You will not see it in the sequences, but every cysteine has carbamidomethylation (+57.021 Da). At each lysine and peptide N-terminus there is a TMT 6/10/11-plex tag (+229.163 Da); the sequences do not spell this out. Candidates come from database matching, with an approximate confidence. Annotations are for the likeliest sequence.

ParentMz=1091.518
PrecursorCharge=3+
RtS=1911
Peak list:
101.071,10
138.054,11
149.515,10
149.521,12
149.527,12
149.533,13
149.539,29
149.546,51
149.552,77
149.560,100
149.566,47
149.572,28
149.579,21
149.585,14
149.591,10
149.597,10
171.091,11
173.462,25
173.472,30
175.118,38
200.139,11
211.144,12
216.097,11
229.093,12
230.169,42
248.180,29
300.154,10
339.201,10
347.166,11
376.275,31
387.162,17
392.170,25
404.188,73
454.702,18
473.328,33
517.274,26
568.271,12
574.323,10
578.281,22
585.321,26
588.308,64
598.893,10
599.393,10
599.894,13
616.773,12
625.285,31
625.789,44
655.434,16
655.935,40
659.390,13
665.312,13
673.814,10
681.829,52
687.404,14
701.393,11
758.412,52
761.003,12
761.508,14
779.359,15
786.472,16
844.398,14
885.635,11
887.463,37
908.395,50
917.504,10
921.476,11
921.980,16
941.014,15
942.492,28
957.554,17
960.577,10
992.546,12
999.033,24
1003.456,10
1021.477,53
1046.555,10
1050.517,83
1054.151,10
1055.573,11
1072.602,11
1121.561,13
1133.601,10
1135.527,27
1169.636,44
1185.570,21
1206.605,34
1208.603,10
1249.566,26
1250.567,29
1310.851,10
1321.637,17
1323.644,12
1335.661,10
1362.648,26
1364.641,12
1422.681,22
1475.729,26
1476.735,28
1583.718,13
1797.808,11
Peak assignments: 175.118 -> y1 | 347.166 -> y3 | 404.188 -> y4 | 517.274 -> y5 | 588.308 -> y6 | 701.393 -> y7 | 758.412 -> y8 | 887.463 -> y9 | 1050.517 -> y10 | 1206.605 -> y12 | 1321.637 -> y13 | 1422.681 -> y14 | 1797.808 -> y17 | 578.281 -> b4 | 665.312 -> b5 | 779.359 -> b6 | 908.395 -> b7 | 1021.477 -> b8 | 1135.527 -> b9 | 1249.566 -> b10 | 1362.648 -> b11 | 1475.729 -> b12 | 387.162 -> y4-NH3 | 844.398 -> b7-CH4SO | 1185.570 -> b10-CH4SO | 300.154 -> int. EGI | 101.071 -> imm. Q | 230.169 -> tag ion | 1250.567 -> b10 isotope | 1476.735 -> b12 isotope
Best candidate: SGGM(+15.99)SNELNNIISQCTDGVYEGIAIGGDR
Confidence in the match: 99%
PTMs: oxidation on M4
Chemical formula: C131[13C]4H219N38[15N]O51S2
Matched intensity: 39%
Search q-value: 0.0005

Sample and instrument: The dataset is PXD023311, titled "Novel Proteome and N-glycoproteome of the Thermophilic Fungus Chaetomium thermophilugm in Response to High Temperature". The sample comes from Thermochaetoides thermophila. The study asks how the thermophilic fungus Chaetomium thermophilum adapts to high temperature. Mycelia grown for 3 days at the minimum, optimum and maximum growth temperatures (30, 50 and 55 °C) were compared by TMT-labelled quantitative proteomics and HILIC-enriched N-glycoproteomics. Recorded for this sample: strain: CGMCC 3.17990; material: mycelium; medium: CCM medium; time: 3 days growth; temperature: 30, 50 and 55 °C mixed in one TMT set; fraction: 16. Protein cleavage by trypsin. MS/MS on Q Exactive Plus, fragmentation by HCD.